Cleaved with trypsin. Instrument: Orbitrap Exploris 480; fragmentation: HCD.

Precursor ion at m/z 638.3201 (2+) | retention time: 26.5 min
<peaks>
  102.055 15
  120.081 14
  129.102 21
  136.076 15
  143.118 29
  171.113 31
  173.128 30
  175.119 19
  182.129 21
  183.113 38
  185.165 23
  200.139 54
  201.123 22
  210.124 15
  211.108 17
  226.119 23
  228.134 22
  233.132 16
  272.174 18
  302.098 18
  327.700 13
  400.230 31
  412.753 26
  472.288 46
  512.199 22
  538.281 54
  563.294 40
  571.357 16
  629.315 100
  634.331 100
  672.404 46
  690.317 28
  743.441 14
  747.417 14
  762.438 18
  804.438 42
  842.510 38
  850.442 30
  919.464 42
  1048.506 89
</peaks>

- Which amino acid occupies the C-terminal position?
  Arginine [R].

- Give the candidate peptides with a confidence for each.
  {"QVEDGIAYGAPR": "99%"}

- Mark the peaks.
  629.315 precursor-18^2, 634.331 y6, 1048.506 y10, 200.139 a2, 919.464 y9, 804.438 y8, 563.294 y5, 171.113 int(GI), 400.230 y4, 143.118 int(GI-28), 226.119 int(GAP), 512.199 b5-17, 228.134 b2, 175.119 y1, 302.098 int(EDG), 272.174 y2, 211.108 b2-17, 136.076 Imm-Y, 102.055 Imm-E, 210.124 b2-18, 747.417 y7

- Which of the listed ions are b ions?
  b2.

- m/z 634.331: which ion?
  The signal at m/z 634.331 is annotated y6: the last 6 residues (AYGAPR), charge 1+.

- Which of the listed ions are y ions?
  y1, y2, y4, y5, y6, y7, y8, y9 and y10.

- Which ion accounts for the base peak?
  m/z 629.315 is identified as precursor-18^2, representing the whole peptide after loss of water.